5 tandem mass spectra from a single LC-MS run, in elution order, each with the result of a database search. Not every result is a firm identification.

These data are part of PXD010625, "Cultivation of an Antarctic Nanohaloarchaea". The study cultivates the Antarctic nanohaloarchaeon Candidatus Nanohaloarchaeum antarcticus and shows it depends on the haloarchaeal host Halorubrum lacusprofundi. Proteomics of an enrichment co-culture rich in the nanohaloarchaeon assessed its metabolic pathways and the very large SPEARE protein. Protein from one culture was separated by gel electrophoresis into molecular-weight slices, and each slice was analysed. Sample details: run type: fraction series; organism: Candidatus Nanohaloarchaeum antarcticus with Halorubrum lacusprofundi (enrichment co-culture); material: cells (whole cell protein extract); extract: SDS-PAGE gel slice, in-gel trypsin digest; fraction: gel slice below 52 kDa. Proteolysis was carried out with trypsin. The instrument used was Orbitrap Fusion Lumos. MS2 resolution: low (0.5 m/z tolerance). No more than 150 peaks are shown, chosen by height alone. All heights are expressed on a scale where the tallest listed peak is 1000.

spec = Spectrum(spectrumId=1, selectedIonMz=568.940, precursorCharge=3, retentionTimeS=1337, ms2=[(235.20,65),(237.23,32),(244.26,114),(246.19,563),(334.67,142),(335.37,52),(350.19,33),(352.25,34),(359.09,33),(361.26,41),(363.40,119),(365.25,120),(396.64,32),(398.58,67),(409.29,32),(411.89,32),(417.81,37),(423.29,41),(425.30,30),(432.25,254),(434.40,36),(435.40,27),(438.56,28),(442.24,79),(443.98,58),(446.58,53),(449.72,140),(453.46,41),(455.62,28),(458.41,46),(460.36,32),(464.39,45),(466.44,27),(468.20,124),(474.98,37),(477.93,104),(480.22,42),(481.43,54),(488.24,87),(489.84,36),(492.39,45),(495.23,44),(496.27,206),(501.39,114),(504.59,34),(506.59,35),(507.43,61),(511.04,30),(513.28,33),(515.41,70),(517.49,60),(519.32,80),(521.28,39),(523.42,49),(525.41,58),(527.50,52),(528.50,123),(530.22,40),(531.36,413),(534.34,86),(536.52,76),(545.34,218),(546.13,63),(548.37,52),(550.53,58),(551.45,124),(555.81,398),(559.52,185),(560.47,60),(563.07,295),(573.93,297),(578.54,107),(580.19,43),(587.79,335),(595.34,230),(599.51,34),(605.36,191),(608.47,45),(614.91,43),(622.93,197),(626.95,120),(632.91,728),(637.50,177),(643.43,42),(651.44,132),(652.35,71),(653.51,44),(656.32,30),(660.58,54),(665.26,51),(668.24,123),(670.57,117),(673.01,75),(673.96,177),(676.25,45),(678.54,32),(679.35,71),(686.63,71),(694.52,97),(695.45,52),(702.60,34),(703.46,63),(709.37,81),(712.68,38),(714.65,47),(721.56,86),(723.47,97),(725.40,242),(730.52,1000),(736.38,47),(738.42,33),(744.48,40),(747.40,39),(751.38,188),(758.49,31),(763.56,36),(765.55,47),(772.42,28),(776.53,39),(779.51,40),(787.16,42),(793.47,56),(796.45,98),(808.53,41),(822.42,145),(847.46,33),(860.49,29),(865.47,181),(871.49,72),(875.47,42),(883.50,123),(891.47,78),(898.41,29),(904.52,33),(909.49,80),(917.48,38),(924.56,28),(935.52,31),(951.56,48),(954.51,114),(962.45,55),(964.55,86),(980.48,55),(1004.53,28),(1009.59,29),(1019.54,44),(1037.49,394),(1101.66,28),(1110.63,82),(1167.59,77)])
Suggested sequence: [Carbamidomethyl]-ADDHVGVASAGHVADAR
Probability: 40%
Lower-ranked matches: AD[Carbamidomethyl]DHVGVASAGHVADAR 15%; ADD[Carbamidomethyl]HVGVASAGHVADAR 15%
Positional isomers that this scan does not fully resolve.
Fragment matches for the leading candidate: y2 (246.19); y3 (361.26); y4 (432.25); y5 (531.36); y6 (668.24); y6(2+) (334.67); y7 (725.40); y7(2+) (363.40); y8 (796.45); y9 (883.50); y10 (954.51); y10(2+) (477.93); y12 (1110.63); y12(2+) (555.81); y13(2+) (605.36); y14(2+) (673.96); y15(3+) (488.24); b2 (244.26); b3 (359.09); b4 (496.27); b5 (595.34); b7 (751.38); b8 (822.42); b9 (909.49); b10 (980.48); b11 (1037.49); b12(2+) (587.79); b13(2+) (637.50); b15(2+) (730.52); y9-18 (865.47); b15-18(2+) (721.56); a4 (468.20); p-18(3+) (563.07)

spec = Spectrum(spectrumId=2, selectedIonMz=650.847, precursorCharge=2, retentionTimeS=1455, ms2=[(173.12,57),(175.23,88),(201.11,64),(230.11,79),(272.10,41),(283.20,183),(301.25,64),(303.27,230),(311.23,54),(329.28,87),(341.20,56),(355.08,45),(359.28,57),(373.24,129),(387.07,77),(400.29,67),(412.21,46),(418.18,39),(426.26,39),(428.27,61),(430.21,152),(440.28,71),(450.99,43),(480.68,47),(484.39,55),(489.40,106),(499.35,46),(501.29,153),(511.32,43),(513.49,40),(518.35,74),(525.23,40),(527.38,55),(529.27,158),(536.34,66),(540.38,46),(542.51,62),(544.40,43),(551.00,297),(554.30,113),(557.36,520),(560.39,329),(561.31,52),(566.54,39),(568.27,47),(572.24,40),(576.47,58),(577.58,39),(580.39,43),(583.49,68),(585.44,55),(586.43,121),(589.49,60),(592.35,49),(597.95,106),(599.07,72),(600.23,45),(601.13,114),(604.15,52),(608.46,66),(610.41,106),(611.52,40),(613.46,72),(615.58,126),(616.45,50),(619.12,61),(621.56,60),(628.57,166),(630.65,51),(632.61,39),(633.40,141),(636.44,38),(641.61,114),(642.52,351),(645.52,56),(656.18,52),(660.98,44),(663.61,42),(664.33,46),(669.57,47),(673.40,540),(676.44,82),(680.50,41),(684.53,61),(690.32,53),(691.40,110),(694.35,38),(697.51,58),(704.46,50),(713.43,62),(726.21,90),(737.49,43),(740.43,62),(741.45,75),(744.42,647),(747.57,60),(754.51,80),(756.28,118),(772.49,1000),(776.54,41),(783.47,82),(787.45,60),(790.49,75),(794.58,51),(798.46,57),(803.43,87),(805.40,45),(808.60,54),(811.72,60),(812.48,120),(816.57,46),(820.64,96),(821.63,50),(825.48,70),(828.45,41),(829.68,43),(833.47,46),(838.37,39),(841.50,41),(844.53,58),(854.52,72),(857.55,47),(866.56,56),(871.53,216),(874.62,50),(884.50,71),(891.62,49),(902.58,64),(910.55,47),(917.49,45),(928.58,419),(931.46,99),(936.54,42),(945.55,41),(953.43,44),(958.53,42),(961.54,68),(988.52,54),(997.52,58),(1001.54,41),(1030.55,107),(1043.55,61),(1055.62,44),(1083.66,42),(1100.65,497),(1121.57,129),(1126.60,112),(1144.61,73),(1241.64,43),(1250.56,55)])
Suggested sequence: AED[Carbamidomethyl]GVVLAADKR
Probability: 75%
Fragment matches: y1 (175.23); y2 (303.27); y4 (489.40); y5 (560.39); y6 (673.40); y7 (772.49); y8 (871.53); y9 (928.58); y10 (1100.65); y10(2+) (551.00); y11(2+) (615.58); b2 (201.11); b3 (373.24); b4 (430.21); b5 (529.27); b7 (741.45); b8 (812.48); b11 (1126.60); y3-18 (400.29); y7-18 (754.51); y8-17 (854.52); y9-18 (910.55); y10-17 (1083.66); b3-18 (355.08); b4-18 (412.21); b5-18 (511.32); b6-18 (610.41); a2 (173.12); a5 (501.29); y5+i (561.31); b6-18+i (611.52)

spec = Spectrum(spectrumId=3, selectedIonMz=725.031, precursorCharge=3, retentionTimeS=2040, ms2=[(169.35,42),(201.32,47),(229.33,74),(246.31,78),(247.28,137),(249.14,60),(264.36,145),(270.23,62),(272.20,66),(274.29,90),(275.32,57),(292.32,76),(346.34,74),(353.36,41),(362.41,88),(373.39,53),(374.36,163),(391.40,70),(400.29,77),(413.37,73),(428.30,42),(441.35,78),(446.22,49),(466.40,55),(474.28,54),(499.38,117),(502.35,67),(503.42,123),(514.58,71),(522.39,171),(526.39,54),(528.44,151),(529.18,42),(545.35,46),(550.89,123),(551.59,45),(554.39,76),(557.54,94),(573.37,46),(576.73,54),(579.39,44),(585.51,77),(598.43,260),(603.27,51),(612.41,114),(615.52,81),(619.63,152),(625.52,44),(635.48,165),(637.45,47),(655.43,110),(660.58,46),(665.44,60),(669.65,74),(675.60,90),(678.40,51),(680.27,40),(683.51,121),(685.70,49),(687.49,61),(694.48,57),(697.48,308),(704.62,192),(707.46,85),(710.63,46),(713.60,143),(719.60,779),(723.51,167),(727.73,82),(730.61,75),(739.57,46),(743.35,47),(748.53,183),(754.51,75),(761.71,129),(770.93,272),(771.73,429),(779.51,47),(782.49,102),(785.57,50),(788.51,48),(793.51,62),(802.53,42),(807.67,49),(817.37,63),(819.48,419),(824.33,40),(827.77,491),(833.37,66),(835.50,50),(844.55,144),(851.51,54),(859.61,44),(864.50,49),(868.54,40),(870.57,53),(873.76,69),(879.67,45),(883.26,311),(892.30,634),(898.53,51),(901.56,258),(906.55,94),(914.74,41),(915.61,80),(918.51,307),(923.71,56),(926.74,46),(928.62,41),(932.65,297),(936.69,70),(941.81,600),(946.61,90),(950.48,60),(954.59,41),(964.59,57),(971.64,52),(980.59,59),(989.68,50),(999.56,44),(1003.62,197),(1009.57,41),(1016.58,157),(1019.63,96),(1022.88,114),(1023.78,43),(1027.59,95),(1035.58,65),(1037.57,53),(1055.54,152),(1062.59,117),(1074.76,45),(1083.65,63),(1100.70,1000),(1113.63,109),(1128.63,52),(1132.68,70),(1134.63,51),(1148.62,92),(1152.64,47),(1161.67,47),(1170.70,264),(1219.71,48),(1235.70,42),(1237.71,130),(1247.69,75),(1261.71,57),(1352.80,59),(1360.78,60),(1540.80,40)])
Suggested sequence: QYVELSTDHPAIALLC[Carbamidomethyl]SQK
Probability: 90%
Fragment matches: y3 (362.41); y4 (522.39); y5 (635.48); y6 (748.53); y7 (819.48); y8 (932.65); y9 (1003.62); y10 (1100.70); y10(2+) (550.89); y11 (1237.71); y11(2+) (619.63); y12 (1352.80); y13(2+) (727.73); y14 (1540.80); y14(2+) (770.93); y15(2+) (827.77); y16(2+) (892.30); y17(2+) (941.81); b2 (292.32); b3 (391.40); b8 (936.69); b10 (1170.70); b13(2+) (713.60); b16(2+) (906.55); y7-17 (802.53); y8-17 (915.61); y16-18(2+) (883.26); b2-18 (274.29); b3-17 (374.36); b4-17 (503.42); b5-18 (615.52); b8-18 (918.51); b9-18(2+) (528.44); b10-18 (1152.64); b11-18(2+) (612.41); b13-18(2+) (704.62)

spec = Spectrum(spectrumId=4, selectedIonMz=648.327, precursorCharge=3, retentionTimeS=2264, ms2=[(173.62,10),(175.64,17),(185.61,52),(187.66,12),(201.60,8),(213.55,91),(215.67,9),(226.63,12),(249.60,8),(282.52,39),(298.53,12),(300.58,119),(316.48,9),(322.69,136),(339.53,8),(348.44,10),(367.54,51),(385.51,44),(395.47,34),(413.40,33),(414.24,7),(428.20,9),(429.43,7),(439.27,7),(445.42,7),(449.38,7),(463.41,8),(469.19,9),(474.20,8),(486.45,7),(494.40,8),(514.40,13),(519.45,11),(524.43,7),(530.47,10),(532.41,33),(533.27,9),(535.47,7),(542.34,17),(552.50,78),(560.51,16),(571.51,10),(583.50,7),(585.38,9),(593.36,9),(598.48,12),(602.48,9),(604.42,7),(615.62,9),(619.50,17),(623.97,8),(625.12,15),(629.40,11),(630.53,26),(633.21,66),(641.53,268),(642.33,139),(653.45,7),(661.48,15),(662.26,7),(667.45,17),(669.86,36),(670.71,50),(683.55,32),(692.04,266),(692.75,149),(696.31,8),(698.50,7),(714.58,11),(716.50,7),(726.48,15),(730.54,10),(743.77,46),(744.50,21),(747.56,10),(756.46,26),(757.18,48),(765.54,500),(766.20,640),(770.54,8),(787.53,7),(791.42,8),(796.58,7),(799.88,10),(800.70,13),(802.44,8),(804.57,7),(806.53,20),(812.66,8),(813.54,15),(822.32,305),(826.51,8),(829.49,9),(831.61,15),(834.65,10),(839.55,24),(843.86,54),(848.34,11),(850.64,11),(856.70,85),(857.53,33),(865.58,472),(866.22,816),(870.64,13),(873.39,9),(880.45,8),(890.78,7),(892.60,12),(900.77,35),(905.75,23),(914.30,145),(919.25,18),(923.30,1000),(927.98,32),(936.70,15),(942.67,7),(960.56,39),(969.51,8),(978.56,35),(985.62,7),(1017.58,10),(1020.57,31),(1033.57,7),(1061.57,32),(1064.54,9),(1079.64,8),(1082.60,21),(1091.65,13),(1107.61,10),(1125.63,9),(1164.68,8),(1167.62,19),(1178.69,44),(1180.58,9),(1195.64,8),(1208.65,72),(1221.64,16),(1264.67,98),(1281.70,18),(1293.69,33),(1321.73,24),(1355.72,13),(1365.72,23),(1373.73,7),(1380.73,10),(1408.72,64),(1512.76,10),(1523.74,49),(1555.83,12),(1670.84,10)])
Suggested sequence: PDSLFTPFTLRDTEFR at M+1
Probability: 99%
Fragment matches: y4 (552.50); y10(2+) (641.53); y11(2+) (692.04); y12(2+) (765.54); y13(2+) (822.32); y14(2+) (865.58); y15(2+) (923.30); b2 (213.55); b3 (300.58); b4 (413.40); b8 (905.75); y14-18(2+) (856.70); y15-18(2+) (914.30); b3-18 (282.52); b4-18 (395.47); a4 (385.51); b4+i (414.24)

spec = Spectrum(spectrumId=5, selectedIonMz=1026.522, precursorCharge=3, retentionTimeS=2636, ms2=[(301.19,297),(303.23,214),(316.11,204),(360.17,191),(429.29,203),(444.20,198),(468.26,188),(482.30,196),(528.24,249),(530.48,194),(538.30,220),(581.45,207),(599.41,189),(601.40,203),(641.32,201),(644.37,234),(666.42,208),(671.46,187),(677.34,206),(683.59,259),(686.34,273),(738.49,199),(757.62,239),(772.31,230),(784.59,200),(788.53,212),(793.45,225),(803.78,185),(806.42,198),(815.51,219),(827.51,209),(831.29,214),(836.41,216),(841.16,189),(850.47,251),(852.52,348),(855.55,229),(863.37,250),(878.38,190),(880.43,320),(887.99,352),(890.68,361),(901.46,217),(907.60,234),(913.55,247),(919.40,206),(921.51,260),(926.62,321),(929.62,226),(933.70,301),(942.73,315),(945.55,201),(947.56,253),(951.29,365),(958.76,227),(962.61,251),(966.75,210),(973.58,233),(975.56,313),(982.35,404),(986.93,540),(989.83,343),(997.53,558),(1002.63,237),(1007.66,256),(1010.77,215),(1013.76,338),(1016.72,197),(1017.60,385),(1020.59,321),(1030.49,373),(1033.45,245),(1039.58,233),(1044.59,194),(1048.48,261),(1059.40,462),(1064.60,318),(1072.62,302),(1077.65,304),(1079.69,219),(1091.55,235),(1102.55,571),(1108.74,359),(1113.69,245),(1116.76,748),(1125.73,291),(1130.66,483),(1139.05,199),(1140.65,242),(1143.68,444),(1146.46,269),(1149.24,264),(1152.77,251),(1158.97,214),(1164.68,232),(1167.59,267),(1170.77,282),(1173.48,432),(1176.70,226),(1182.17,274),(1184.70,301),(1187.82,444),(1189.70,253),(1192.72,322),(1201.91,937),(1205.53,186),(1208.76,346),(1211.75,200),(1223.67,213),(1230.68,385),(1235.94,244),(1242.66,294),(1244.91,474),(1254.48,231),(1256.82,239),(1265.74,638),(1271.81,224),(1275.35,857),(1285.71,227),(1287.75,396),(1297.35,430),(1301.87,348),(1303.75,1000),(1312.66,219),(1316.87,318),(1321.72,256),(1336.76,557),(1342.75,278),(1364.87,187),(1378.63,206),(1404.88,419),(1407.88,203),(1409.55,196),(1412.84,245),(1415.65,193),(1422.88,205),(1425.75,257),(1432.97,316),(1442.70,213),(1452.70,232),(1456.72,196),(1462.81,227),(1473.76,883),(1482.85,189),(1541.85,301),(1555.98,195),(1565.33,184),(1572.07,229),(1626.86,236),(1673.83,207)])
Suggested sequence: VLDAEFGIDAGTLTTVHAYTGSQSLIDGPK at M+1
Probability: 90%
Fragment matches: y3 (301.19); y11 (1102.55); y12 (1265.74); y13 (1336.76); y14 (1473.76); y16 (1673.83); y17(2+) (887.99); y21(2+) (1059.40); y22(2+) (1116.76); y23(2+) (1173.48); y24(2+) (1201.91); y25(2+) (1275.35); y28(2+) (1432.97); b5 (528.24); b12 (1189.70); b8-18 (827.51); y14-17 or b29-18(2+) (1456.72); p-18(3+) (1020.59)